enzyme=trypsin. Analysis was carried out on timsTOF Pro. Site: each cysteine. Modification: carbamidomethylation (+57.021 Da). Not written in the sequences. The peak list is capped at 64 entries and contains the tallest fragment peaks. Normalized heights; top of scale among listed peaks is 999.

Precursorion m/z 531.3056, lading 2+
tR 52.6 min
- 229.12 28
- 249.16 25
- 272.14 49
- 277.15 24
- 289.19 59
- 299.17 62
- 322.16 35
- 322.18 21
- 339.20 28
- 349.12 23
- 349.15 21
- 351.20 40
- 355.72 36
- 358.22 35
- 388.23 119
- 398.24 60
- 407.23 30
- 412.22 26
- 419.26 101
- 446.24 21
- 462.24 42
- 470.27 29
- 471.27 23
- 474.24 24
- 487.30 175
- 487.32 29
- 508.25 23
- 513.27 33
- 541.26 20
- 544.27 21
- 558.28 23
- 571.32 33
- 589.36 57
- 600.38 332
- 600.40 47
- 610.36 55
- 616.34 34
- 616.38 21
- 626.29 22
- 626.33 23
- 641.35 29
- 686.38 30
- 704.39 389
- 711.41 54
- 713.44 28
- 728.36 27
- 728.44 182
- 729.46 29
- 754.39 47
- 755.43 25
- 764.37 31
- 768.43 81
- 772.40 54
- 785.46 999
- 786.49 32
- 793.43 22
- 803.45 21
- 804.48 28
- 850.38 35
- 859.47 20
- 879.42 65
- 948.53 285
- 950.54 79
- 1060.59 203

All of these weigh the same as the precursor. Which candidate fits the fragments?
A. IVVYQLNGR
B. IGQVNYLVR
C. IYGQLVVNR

C, IYGQLVVNR. Compare the matched b and y ions: 1 for A, 3 for B and 8 for C.

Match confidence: confident
Identified fragments: 249.16: a2, 272.14: y2-NH3, 277.15: b2, 349.15: internal YGQ, 388.23: y3, 398.24: internal GQLV, 462.24: b4, 470.27: y4-NH3, 487.30: y4, 558.28: b5-NH3, 600.38: y5, 711.41: y6-NH3, 728.44: y6, 768.43: y7-NH3, 785.46: y7, 948.53: y8